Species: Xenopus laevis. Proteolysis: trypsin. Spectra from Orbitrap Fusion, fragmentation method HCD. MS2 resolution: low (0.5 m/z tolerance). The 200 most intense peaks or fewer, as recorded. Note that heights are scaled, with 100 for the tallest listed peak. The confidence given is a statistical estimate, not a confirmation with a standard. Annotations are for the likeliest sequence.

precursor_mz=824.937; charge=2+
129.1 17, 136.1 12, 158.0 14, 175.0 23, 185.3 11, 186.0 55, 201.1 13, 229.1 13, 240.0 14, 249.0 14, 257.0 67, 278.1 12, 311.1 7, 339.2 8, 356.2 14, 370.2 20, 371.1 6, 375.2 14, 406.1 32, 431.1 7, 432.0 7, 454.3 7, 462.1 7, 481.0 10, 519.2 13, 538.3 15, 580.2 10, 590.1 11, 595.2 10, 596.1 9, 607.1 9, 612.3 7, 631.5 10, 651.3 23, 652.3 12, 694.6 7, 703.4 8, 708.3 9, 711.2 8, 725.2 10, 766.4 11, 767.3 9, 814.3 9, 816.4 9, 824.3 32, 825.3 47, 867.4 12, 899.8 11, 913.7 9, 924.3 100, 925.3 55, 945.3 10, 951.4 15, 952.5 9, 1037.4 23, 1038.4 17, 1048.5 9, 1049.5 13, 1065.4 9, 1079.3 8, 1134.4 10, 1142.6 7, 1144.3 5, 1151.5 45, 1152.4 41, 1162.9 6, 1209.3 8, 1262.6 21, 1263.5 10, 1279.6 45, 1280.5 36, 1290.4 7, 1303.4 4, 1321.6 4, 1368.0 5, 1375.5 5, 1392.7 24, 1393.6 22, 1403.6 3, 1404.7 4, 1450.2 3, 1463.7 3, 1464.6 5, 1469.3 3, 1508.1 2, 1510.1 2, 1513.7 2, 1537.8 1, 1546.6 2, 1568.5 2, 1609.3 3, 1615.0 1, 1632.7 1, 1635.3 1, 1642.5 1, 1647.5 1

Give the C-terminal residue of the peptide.
R, that is, arginine.

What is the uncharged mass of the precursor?
1647.859 Da, where the mass equals 2 times (m/z − 1.00728).

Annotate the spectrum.
175.0 (y1+), 375.2 (y3+), 538.3 (y4+), 651.3 (y5+), 766.4 (y6+), 867.4 (y7+), 924.3 (y8+), 1037.4 (y9+), 519.2 (y9++), 1151.5 (y10+), 1279.6 (y11+), 1392.7 (y12+), 1463.7 (y13+), 186.0 (b2+), 257.0 (b3+), 370.2 (b4+), 612.3 (b6+), 725.2 (b7+), 1262.6 (y11-NH3+), 631.5 (y11-H2O++), 240.0 (b3-NH3+), 481.0 (b5-NH3+), 595.2 (b6-NH3+), 708.3 (b7-NH3+), 229.1 (a3+), 158.0 (a2+ or y1-NH3+), 136.1 (imm. Y), 371.1 (b4+ iso1), 652.3 (y5+ iso1), 925.3 (y8+ iso1), 1038.4 (y9+ iso1), 1152.4 (y10+ iso1), 1263.5 (y11-NH3+ iso1), 1280.5 (y11+ iso1), 1393.6 (y12+ iso1)

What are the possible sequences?
NAALQNIGTDIYTVR [99%]

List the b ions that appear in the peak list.
b2, b3, b4, b6 and b7.

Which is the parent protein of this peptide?
RNA-binding protein NOB1 (nob1.S, Q6VEU0), residues 26 to 40 (other genes whose proteins hold it: 1).